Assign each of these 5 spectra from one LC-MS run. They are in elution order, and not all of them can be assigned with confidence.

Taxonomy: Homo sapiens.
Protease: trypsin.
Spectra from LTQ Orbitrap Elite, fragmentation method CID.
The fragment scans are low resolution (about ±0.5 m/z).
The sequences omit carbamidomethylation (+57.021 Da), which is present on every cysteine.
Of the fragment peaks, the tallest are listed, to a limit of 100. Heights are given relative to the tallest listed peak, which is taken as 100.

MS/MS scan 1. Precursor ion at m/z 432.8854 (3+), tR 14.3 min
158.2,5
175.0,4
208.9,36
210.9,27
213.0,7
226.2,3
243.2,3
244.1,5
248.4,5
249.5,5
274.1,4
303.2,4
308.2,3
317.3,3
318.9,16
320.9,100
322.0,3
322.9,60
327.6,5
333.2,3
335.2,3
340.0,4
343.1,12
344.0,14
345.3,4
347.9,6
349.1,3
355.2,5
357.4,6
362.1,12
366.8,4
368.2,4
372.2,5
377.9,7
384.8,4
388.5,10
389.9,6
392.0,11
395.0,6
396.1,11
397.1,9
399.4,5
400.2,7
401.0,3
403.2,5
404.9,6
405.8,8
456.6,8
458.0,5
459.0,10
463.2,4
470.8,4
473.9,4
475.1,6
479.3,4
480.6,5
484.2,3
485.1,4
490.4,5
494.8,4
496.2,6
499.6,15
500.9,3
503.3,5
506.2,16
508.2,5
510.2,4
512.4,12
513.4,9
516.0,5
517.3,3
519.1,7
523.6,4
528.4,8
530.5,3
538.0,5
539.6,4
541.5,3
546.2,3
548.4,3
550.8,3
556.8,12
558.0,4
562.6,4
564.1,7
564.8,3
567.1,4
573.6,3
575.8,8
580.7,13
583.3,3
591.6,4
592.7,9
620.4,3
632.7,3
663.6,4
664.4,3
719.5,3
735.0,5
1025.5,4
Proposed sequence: no peptide assigned

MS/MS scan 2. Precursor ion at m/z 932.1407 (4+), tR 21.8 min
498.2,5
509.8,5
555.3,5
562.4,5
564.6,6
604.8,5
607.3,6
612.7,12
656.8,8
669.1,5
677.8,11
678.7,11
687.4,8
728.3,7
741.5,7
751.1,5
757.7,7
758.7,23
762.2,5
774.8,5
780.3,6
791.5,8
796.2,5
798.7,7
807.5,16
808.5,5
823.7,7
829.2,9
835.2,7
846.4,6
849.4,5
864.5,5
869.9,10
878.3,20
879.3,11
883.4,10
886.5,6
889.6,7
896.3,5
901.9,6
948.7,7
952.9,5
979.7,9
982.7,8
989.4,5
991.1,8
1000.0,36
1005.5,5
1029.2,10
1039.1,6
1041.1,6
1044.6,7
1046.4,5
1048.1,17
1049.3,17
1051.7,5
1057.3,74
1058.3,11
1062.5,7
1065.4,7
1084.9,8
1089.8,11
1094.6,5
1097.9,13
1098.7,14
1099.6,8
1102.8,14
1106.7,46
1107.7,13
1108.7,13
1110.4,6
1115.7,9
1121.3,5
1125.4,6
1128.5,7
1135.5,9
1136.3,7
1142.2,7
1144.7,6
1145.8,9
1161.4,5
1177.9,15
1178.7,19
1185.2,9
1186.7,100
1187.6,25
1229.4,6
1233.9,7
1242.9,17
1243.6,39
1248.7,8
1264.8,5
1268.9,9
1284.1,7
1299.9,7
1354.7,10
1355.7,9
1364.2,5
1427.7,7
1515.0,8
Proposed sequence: NCETHKDDQLICVNENGGCEQYCSDHTGTKR
P(correct): 99%
Competing matches: nothing close
Peak identities: y5 562.4; y15++ 878.3; y17++ 1000.0; y18++ 1057.3; y19++ 1106.7; y20++ 1186.7; b9 1128.5; b11 1354.7; b11++ 677.8; b13++ 807.5; y17-H2O++ 991.1; y18-H2O++ 1048.1; b9-H2O 1110.4; b20-H2O++ or b30-H2O+++ 1178.7; b11 isotope 1355.7

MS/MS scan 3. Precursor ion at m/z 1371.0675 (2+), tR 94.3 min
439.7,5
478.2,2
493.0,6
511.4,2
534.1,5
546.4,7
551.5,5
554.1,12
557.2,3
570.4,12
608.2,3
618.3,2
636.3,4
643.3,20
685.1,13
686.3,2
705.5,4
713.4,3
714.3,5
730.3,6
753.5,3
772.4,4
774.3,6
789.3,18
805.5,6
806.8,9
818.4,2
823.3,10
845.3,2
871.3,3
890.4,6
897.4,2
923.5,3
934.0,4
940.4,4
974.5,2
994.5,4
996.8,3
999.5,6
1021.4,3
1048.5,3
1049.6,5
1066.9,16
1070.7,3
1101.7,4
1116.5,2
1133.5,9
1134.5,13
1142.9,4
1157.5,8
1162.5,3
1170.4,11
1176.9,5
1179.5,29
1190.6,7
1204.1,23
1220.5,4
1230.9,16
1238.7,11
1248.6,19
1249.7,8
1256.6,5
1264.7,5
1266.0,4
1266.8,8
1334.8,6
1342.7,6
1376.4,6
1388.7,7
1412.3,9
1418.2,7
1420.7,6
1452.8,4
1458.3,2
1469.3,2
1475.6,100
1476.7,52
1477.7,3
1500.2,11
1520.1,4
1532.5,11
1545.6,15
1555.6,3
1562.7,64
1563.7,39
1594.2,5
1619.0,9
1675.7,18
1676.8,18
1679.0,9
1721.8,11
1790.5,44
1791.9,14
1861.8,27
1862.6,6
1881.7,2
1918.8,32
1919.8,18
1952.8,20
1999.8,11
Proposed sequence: CSSPEVYGADISPNMLCAGYFDCK
P(correct): 99%
Competing matches: nothing close
Peak identities: y6 789.3; y9 1133.5; y10 1264.7; y12 1475.6; y13 1562.7; y14 1675.7; y15 1790.5; y16 1861.8; y17 1918.8; y21++ 1204.1; b7 823.3; b11 1179.5; b12 1266.8; b16 1721.8; b17 1881.7; b18 1952.8; y5-H2O 714.3; y6-NH3 772.4; y9-NH3 1116.5; y13-NH3 1545.6; b6-NH3 643.3; b10-H2O 1048.5; b12-H2O 1248.6; a9 923.5; b12-H2O isotope 1249.7; y12 isotope 1476.7; y13 isotope 1563.7; y14 isotope 1676.8; y17 isotope 1919.8

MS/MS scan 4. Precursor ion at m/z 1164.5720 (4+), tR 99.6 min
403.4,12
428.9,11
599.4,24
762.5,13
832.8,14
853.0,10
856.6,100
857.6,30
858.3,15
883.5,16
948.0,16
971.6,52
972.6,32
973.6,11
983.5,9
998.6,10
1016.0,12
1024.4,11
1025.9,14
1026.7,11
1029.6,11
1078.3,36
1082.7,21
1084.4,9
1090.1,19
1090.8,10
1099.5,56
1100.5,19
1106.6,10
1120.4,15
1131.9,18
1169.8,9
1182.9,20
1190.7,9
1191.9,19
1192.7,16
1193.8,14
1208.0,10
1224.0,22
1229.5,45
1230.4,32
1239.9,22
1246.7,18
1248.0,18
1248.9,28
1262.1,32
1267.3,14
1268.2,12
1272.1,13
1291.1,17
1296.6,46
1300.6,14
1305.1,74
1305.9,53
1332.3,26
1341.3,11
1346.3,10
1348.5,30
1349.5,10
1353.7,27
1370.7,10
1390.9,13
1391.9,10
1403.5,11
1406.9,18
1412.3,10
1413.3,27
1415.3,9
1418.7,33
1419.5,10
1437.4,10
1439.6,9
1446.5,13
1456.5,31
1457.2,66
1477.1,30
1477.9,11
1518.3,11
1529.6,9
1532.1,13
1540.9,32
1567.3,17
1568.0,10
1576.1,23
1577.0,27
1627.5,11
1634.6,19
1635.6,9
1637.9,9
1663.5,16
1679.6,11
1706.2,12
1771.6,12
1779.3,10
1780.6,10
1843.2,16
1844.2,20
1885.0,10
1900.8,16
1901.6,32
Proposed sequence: no confident match

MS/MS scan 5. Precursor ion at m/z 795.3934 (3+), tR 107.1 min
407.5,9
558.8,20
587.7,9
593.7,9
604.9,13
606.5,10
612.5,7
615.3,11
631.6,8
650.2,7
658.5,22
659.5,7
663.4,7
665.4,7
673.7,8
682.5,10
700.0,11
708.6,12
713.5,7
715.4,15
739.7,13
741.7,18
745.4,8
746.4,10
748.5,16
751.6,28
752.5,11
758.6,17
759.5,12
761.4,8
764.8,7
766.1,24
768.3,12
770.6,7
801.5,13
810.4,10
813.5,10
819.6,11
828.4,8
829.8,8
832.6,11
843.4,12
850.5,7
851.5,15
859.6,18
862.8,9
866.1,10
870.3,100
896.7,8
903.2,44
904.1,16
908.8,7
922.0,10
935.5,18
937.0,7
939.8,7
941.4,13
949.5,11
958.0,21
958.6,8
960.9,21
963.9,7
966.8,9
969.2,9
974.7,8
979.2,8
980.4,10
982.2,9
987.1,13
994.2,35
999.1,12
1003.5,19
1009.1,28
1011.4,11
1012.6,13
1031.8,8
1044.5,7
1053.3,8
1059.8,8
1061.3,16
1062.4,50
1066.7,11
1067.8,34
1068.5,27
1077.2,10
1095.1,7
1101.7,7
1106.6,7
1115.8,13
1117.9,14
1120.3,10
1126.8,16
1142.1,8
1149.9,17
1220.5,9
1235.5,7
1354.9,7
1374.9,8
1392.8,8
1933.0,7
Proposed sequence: unassigned